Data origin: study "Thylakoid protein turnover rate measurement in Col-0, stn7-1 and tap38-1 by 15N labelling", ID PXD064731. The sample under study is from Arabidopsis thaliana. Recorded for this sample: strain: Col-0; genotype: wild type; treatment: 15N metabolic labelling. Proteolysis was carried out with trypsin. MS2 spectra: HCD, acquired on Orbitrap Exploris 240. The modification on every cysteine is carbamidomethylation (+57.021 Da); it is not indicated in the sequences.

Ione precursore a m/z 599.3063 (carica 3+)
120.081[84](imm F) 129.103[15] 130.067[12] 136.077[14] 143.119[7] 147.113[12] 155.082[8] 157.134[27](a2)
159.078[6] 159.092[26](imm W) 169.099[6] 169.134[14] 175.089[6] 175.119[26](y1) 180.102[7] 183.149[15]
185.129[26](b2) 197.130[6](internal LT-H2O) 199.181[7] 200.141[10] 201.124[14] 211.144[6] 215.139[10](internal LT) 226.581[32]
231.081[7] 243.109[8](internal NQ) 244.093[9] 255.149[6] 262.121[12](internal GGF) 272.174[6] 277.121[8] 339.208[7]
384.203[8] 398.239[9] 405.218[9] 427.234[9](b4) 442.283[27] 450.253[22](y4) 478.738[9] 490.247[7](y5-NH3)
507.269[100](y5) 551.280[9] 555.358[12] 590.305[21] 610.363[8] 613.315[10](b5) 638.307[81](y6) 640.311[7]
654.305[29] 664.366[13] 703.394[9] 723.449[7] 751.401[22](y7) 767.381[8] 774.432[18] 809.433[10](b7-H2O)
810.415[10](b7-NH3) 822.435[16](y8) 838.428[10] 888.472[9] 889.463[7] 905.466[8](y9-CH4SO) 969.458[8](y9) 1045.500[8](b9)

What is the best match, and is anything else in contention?
LANQWLTM(ox)ALMGGFAR, probable; LANQWLTMALM(ox)GGFAR, outside chance
The peaks do not settle the modification site.